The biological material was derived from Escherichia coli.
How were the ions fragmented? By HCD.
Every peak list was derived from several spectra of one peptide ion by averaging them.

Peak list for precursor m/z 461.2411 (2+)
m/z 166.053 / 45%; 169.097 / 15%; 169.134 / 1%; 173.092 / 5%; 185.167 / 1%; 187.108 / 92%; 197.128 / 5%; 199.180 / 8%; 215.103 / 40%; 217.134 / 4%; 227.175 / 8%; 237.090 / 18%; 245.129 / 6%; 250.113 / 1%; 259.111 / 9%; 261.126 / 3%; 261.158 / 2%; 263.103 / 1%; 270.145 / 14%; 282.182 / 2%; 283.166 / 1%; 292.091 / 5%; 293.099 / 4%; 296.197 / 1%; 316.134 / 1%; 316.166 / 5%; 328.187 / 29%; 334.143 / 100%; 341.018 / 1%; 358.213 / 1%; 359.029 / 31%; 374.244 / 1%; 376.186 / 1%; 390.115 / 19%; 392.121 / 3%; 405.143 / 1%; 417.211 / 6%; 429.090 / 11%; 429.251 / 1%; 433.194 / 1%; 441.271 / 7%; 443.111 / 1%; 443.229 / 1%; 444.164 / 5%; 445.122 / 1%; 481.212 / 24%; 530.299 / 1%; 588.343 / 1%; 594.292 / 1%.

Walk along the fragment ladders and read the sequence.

Converting the precursor at m/z 461.2411 (2+) to neutral mass gives 920.468 Da.

y ladder from the C-terminus, baseline water + proton = 19.018:
y1 166.053: +147.035 = M(+15.99)
y2 237.090: +71.037 = A
y3 334.143: +97.053 = P
y4 481.212: +147.069 = F
y5 594.292: +113.080 = L/I
The whole peptide (MH+) lies 327.18 above the last y ion, matching a gap, not read here

Reading from the N-terminal end, the b series starts at a proton (1.007):
b2 215.103: +214.096 = a gap consistent with D + V
b3 328.187: +113.084 = L/I
b4 441.271: +113.084 = L/I
b5 588.343: +147.072 = F
From the last b ion to the whole peptide (MH+ - H2O): 315.12 = a gap consistent with E + W

These singly charged ions give only part of the sequence: {214.096}LLFPAM(ox). L = Leu or Ile.

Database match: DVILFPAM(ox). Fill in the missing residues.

- DV: calculated 214.095, observed 214.096
The peptide's calculated mass is 920.468 Da.

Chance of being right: 99%
Matched peaks:
- 334.143: y3+
- 187.108: a2+
- 166.053: y1+
- 215.103: b2+
- 328.187: b3+
- 481.212: y4+
- 237.090: y2+
- 169.097: internal-PA
- 270.145: y3-CH4SO+
- 199.180: internal-IL-CO
- 227.175: internal-IL
- 441.271: b4+
- 417.211: y4-CH4SO+
- 245.129: internal-FP
- 173.092: y2-CH4SO+
- 316.166: internal-FPA
- 217.134: internal-FP-CO
- 261.158: internal-LF
- 316.134: y3-H2O+
- 374.244: internal-ILF
- 594.292: y5+
- 429.251: internal-LFPA
- 588.343: b5+
- 358.213: internal-LFP
- 530.299: y5-CH4SO+